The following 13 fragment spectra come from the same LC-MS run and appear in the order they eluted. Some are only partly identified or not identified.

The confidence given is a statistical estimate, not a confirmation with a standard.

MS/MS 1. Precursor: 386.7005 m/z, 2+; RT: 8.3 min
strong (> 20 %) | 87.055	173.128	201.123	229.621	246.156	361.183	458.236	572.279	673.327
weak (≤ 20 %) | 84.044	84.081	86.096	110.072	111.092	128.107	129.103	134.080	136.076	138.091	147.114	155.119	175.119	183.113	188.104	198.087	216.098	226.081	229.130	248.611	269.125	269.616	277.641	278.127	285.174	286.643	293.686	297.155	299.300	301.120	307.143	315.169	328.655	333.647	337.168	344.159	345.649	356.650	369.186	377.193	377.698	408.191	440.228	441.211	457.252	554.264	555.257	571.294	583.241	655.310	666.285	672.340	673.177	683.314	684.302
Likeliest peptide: VTNPN(deam)AR
Probability correct: 99%
Chemical formula: C31H53N11O12
Matched peaks: imm(N) (87.055), a2 (173.128), y1 (175.119), b2-H2O (183.113), internal-TN-CO (188.104), internal-TN-H2O (198.087), b2 (201.123), internal-TN (216.098), y2-NH3 (229.130), y4++ (229.621), y2 (246.156), y5-NH3++ (278.127), y5++ (286.643), b3-H2O (297.155), b3 (315.169), y6-NH3++ (328.655), y6++ (337.168), y3-NH3 (344.159), y3 (361.183), precursor-H2O++ (377.698), y4-H2O (440.228), y4-NH3 (441.211), y4 (458.236), y5-NH3 (555.257), y5 (572.279), y6-H2O (655.310), y6 (673.327)

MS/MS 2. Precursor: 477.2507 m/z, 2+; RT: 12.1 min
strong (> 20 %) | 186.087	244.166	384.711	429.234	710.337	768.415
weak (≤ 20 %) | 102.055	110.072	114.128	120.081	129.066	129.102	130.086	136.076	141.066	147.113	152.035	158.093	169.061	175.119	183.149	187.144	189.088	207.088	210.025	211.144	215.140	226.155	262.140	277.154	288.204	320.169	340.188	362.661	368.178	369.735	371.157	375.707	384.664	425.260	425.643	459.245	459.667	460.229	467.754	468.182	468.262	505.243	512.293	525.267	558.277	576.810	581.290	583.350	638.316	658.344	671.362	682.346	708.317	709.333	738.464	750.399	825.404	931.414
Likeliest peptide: QGPLGC(cam)PPK
Probability correct: 95%
Chemical formula: C41H68N12O12S
Peptide ends: one end was not made by the enzyme
Matched peaks: y1-H2O (129.102), y1-NH3 (130.086), y1 (147.113), a2 (158.093), b2-NH3 (169.061), internal-PL-CO (183.149), b2 (186.087), internal-PL (211.144), y2-H2O (226.155), y2 (244.166), y7++ (384.711), y5 (558.277), y6 (671.362), b7 (710.337), y7 (768.415)

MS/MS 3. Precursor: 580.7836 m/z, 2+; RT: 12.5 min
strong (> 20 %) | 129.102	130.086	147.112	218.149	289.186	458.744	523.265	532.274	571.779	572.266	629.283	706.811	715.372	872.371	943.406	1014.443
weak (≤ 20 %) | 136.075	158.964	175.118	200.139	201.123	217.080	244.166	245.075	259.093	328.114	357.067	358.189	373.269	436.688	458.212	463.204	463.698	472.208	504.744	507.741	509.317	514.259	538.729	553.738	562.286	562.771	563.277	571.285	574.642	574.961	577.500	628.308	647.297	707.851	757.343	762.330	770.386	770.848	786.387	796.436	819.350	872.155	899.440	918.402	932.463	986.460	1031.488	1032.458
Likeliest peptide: DELRDQDAAK
Probability correct: 99%
Chemical formula: C46H77N15O20
Peptide ends: one end was not made by the enzyme
Matched peaks: y1-H2O (129.102), y1-NH3 (130.086), y1 (147.112), y2-H2O (200.139), y2-NH3 (201.123), a2 (217.080), y2 (218.149), b2 (245.075), y3 (289.186), b7++ (436.688), y8++ (458.744), b8-H2O++ (463.204), b8-NH3++ (463.698), b8++ (472.208), b4 (514.259), y9++ (523.265), y5 (532.274), precursor-H2O++ (571.779), precursor-NH3++ (572.266), b5 (629.283), y6 (647.297), b6 (757.343), b7 (872.371), b8 (943.406), b9 (1014.443)

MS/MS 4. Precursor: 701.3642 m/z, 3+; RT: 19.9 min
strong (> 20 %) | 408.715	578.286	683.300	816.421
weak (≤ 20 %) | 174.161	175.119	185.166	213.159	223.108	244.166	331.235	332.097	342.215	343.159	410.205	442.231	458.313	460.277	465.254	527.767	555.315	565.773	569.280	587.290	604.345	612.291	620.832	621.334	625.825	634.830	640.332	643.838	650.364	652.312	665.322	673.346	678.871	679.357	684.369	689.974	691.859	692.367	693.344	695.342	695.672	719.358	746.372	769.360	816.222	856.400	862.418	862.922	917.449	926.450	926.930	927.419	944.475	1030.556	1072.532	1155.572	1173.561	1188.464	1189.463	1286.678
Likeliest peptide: KSTSSSPAPTQTLPN(deam)SITQR
Probability correct: 90%
Chemical formula: C87H148N26O34
Matched peaks: y1 (175.119), y7++ (408.715), y8++ (465.254), b11-H2O++ (527.767), b6 (578.286), b12++ (587.290), y5 (604.345), y11-H2O++ (621.334), b13-H2O++ (634.830), b13++ (643.838), y12++ (678.871), b14++ (692.367), y6 (719.358), b8 (746.372), y7 (816.421), b10-H2O (926.450), b10 (944.475), y9 (1030.556), b11 (1072.532), b12-H2O (1155.572), b12 (1173.561), b13 (1286.678)

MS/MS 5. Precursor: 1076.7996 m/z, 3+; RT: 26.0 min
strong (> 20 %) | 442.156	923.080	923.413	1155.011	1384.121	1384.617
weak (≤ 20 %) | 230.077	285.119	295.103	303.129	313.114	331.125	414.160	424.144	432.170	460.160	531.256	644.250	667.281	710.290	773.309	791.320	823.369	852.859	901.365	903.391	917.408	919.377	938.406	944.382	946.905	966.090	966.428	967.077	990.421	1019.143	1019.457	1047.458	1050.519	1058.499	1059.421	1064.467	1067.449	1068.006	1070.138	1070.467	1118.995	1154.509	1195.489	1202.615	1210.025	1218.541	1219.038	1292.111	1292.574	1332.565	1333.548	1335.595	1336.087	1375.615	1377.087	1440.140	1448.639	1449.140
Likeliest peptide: N(deam)GGTEPSFQASGLSSTGSEVHQEDIC(cam)SNSSR picked at isotope +2
Probability correct: 90%
Chemical formula: C128H200N40O56S
Matched peaks: b3 (230.077), a4 (303.129), b4-H2O (313.114), b4 (331.125), a5 (432.170), b5-H2O (442.156), b5 (460.160), internal-PSFQA (531.256), b7 (644.250), y6 (710.290), b8-H2O (773.309), b8 (791.320), y7 (823.369), y15++ (852.859), b9-H2O (901.365), y16++ (903.391), b9 (919.377), y8 (938.406), y17++ (946.905), b10 (990.421), b11-H2O (1059.421), y9 (1067.449), precursor-H2O+++ (1070.138), precursor-NH3+++ (1070.467), y21++ (1118.995), y22++ (1154.509), y22++ isotope (1155.011), y10 (1195.489), y23-NH3++ (1210.025), y23++ (1218.541), y23++ isotope (1219.038), y11 (1332.565), y25++ (1335.595), y25++ isotope (1336.087), y26-NH3++ (1375.615), y26++ (1384.121), y26++ isotope (1384.617), y27-NH3++ (1440.140), y27++ (1448.639), y27++ isotope (1449.140)

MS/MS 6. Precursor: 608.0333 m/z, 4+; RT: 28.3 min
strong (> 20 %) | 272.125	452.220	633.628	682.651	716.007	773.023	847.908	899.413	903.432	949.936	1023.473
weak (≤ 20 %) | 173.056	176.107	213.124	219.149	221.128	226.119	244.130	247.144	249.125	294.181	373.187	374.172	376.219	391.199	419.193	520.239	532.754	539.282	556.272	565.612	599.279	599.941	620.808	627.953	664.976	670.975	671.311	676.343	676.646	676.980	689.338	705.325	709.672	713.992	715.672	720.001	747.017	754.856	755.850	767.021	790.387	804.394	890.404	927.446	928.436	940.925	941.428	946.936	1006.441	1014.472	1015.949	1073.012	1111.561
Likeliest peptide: GDVFRC(cam)SVMHEALHNHYTQK
Probability correct: 75%
Runners-up: another sequence or form - 25%
Matched peaks: b2 (173.056), y5+++ (226.119), a3 (244.130), b3 (272.125), y3 (376.219), a4 (391.199), b4 (419.193), y4 (539.282), y14+++ (565.612), y10++ (620.808), y5 (676.343), y11++ (689.338), y17+++ (720.001), y12++ (754.856), y6 (790.387), y13++ (804.394), y14++ (847.908), y7 (927.446), y9 (1111.561)

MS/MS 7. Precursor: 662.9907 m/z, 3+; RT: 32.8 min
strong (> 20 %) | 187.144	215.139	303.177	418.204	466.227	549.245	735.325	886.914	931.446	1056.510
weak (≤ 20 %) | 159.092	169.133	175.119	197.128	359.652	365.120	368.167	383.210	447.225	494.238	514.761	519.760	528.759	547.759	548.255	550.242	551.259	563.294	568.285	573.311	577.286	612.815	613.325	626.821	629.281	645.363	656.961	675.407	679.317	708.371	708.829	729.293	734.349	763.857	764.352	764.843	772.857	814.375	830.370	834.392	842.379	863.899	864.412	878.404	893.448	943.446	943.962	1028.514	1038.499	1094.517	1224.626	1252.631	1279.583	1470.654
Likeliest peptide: TLLDQHGQYPVWMN(deam)QR
Probability correct: 99%
Chemical formula: C88H131N25O26S
Matched peaks: imm(W) (159.092), y1 (175.119), a2 (187.144), b2-H2O (197.128), b2 (215.139), y2 (303.177), y5-NH3++ (359.652), y5++ (368.167), internal-PVW (383.210), y3 (418.204), b8++ (447.225), y7++ (466.227), internal-LDQH (494.238), b9++ (528.759), y8++ (547.759), y4 (549.245), b10-H2O++ (568.285), b10++ (577.286), b11++ (626.821), b6 (708.371), y11++ (708.829), y5 (735.325), y12++ (772.857), y13++ (830.370), y6 (834.392), y14-NH3++ (878.404), y14++ (886.914), b8 (893.448), y7 (931.446), y15++ (943.446), a9 (1028.514), b9-H2O (1038.499), b9 (1056.510), y8 (1094.517), b11 (1252.631), y10 (1279.583)

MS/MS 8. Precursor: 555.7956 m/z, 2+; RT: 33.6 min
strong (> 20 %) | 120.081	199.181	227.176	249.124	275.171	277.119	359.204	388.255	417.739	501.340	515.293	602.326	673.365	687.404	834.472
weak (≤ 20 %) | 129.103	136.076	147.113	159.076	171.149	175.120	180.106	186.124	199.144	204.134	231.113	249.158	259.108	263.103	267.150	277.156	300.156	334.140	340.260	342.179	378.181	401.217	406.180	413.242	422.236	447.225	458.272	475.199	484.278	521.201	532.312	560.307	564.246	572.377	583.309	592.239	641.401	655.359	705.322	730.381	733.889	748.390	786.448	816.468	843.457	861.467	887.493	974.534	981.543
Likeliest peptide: EFFN(deam)AIIAGK
Probability correct: 99%
Chemical formula: C53H79N11O15
Matched peaks: imm(F) (120.081), y1-H2O (129.103), y1 (147.113), y2-H2O (186.124), internal-II-CO (199.181), y2 (204.134), internal-II (227.176), a2 (249.124), b2-H2O (259.108), internal-FN(deam) (263.103), y3 (275.171), b2 (277.119), internal-N(deam)AI (300.156), internal-FN(deam)A (334.140), y4 (388.255), b3-H2O (406.180), internal-N(deam)AII (413.242), y8++ (417.739), internal-FN(deam)AI (447.225), y5 (501.340), b4-H2O (521.201), y6 (572.377), b5-H2O (592.239), y7 (687.404), b6-H2O (705.322), y8 (834.472), y9 (981.543)

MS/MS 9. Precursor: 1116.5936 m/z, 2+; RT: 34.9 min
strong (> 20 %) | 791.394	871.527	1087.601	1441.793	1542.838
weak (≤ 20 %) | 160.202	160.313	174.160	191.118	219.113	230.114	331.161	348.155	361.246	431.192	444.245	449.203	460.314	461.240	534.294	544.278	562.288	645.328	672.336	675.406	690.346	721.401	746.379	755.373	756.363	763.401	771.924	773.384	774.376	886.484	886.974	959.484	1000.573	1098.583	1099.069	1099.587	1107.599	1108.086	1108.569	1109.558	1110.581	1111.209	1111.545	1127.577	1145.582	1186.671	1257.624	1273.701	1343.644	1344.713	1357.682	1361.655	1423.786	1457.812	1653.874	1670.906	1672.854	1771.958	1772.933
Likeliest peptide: DVVMTQTLASVSEPVGGTVTIK
Probability correct: 40%
Runners-up: another sequence or form - 60%
Matched peaks: internal-TQT (331.161), y3 (361.246), internal-TQTL (444.245), y4 (460.314), y7 (675.406), y9 (871.527), b9 (959.484), y10 (1000.573), y11 (1087.601), precursor-H2O++ (1107.599), precursor-NH3++ (1108.086), b11-H2O (1127.577), b11 (1145.582), y12 (1186.671), y13 (1273.701), b13-H2O (1343.644), b13 (1361.655), y15 (1457.812)

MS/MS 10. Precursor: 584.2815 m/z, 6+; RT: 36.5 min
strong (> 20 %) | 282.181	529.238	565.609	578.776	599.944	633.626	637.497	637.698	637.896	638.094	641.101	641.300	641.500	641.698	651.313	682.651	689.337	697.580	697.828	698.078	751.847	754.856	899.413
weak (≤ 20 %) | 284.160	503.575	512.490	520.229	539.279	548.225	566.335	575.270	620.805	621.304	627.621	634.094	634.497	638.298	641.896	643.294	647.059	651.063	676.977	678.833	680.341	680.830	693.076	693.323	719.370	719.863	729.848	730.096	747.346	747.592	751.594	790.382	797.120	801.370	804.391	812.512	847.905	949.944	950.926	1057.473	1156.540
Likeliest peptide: LSVPTSEWQRGDVFTCSVMHEALHNHYTQK
Probability correct: 90%
Chemical formula: C153H230N44O47S2
Matched peaks: b3-H2O (282.181), internal-SVP (284.160), y12+++ (503.575), y4 (539.279), y14+++ (565.609), y15+++ (599.944), y10++ (620.805), y10++ isotope (621.304), y16+++ (633.626), b12++ (678.833), y11-H2O++ (680.341), y11-NH3++ (680.830), y17+++ (682.651), y11++ (689.337), b13-H2O++ (719.370), b13-NH3++ (719.863), y12++ (754.856), y6 (790.382), y13++ (804.391), y14++ (847.905), y15++ (899.413), y16++ (949.944)

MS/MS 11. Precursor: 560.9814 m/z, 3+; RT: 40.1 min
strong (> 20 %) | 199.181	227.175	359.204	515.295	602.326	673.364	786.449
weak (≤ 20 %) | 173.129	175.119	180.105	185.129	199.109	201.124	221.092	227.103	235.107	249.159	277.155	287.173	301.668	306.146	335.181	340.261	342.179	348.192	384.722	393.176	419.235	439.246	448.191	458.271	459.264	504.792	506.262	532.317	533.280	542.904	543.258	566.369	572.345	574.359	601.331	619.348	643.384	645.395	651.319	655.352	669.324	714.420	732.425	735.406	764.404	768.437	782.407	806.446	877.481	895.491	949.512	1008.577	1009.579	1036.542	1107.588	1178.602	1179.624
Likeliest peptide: LLIYAASYLASGVPSR
Probability correct: 75%
Runners-up: another sequence or form - 25%
Matched peaks: y1 (175.119), y3++ (180.105), internal-LA (185.129), a2 (199.181), b2 (227.175), internal-YA (235.107), internal-IY-CO (249.159), internal-IY (277.155), y6++ (301.668), internal-YAA (306.146), b3 (340.261), y3-NH3 (342.179), internal-IYA (348.192), y3 (359.204), y8-H2O++ (384.722), internal-YAAS (393.176), y4 (458.271), y5 (515.295), b5 (574.359), y6 (602.326), b6 (645.395), y7-H2O (655.352), y7 (673.364), b7-H2O (714.420), b7 (732.425), y8-H2O (768.437), y8 (786.449), b8-H2O (877.481), b8 (895.491), y9 (949.512), b9 (1008.577), b9 isotope (1009.579), y10 (1036.542), y11 (1107.588), y12 (1178.602)

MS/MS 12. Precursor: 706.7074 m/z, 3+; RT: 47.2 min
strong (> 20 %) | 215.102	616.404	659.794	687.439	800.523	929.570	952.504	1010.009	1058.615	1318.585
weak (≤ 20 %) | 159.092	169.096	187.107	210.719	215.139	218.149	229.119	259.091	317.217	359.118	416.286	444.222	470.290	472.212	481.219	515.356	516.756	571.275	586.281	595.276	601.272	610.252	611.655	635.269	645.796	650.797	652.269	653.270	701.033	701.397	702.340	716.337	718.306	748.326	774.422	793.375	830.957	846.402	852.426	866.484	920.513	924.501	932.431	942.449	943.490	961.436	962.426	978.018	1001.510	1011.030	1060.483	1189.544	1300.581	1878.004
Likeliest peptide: VDGDALM(ox)KDVEEIATVVVAK
Probability correct: 99%
Chemical formula: C91H156N22O33S
Matched peaks: a2 (187.107), b2 (215.102), y2 (218.149), internal-VE (229.119), internal-EE (259.091), y3 (317.217), internal-DGDA (359.118), y4 (416.286), b9-H2O++ (472.212), b9++ (481.219), y5 (515.356), b6 (571.275), b11++ (595.276), y6 (616.404), b12-H2O++ (650.797), b12++ (659.794), y7 (687.439), precursor-NH3+++ (701.033), b13++ (716.337), b7 (718.306), y14++ (774.422), b15-H2O++ (793.375), y8 (800.523), y15++ (830.957), b8 (846.402), y16++ (866.484), y18-CH4SO++ (920.513), y9 (929.570), y18-H2O++ (943.490), y18++ (952.504), b9 (961.436), y19-CH4SO++ (978.018), y19-NH3++ (1001.510), y19++ (1010.009), y10 (1058.615), b10 (1060.483), b11 (1189.544), b12-H2O (1300.581), b12 (1318.585)

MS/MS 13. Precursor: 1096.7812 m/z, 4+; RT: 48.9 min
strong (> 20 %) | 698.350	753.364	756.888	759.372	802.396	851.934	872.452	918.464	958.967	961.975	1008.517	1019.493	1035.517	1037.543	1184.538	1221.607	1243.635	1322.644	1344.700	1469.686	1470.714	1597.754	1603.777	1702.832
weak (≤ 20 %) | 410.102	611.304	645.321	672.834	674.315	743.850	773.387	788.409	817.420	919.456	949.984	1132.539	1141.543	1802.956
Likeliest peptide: DTLMISRTPEVTC(cam)VVVDVSQDDPEVQFTWYINNEQVR picked at isotope +1
Probability correct: 90%
Chemical formula: C190H296N50O65S2
Matched peaks: y9++ (611.304), y5 (645.321), b12++ (672.834), b13-H2O++ (743.850), y6 (759.372), b14++ (802.396), b7 (817.420), b15++ (851.934), y7 (872.452), b8 (918.464), b17-H2O++ (949.984), b17++ (958.967), y15++ (961.975), b18++ (1008.517), y16++ (1019.493), y8 (1035.517), y18-NH3++ (1132.539), y19++ (1184.538), y9 (1221.607), b11 (1243.635), y10 (1322.644), b12 (1344.700), y12 (1597.754), b14 (1603.777), b15 (1702.832)

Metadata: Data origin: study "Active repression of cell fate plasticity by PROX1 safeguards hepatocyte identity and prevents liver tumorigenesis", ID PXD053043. Organism of origin: Mus musculus. The study asks whether lineage-specific repressors such as PROX1 actively suppress alternative cell fates to safeguard hepatocyte identity and prevent liver cancer. For the proteomics part, PROX1 was immunoprecipitated from nuclear lysates of mouse liver and hippocampus, with control IgG pull-downs, to identify PROX1 interaction partners. Cleavage enzyme: trypsin. Instrument: Orbitrap Exploris 480; fragmentation: HCD.